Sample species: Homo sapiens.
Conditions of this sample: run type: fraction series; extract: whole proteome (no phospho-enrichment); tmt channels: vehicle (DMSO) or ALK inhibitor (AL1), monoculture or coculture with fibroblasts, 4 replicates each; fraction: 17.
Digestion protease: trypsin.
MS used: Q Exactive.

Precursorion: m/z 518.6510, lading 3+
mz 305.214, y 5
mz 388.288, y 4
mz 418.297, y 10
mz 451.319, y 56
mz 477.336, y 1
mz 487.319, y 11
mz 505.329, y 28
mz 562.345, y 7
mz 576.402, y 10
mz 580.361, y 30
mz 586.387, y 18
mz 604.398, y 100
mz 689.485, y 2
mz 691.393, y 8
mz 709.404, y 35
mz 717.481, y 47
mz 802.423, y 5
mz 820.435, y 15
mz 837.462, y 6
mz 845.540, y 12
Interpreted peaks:
451.32 y1
580.36 y2
709.40 y3
837.46 y4
418.30 b1
505.33 b2
604.40 b3
717.48 b4
845.54 b5
562.35 y2-H2O
691.39 y3-H2O
820.44 y4-NH3
487.32 b2-H2O
586.39 b3-H2O
477.34 a2
576.40 a3
689.49 a4
305.21 whole tag
What it could be:
1) (tmtpro)-LSVLQEEK(tmtpro) (prob. 0.85)
2) (tmtpro)-ISVLQEEK(tmtpro) (prob. 0.15)
Calculated mass: 1552.9322 Da; Intensity explained: 98%; Bond coverage: 7 of 7; Neutral mass: 1552.931 Da; Order taken from the database: none